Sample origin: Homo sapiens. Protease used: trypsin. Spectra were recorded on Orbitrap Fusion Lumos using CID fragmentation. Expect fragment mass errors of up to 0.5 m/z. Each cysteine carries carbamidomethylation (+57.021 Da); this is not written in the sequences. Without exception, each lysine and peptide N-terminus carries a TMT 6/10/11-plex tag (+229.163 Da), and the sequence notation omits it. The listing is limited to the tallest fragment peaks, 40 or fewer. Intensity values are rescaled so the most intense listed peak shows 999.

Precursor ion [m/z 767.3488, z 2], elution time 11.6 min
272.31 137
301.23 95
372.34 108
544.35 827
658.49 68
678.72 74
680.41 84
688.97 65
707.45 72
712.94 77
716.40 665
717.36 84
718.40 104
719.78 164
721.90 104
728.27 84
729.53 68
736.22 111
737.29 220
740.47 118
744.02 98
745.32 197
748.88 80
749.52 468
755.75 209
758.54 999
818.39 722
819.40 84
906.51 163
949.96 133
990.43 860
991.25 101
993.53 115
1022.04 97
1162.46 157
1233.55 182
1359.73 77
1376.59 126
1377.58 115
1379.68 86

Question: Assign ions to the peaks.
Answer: {"301.23": "b1+", "372.34": "b2+", "544.35": "b4+", "658.49": "y6+", "680.41": "b12++", "716.40": "b6+", "717.36": "b6+ isotope", "758.54": "precursor-H2O++", "818.39": "y7+", "819.40": "y7+ isotope", "990.43": "y9+", "991.25": "y9+ isotope", "1162.46": "y11+", "1233.55": "y12+", "1359.73": "b12+"}

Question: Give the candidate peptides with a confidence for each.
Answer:
1) AAGDGDCGTTHSR (prob. 0.99)

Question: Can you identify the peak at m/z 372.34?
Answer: The signal at m/z 372.34 corresponds to b2+, namely the first 2 residues (AA), charge 1+.

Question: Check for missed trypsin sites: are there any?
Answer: Missed sites: 0.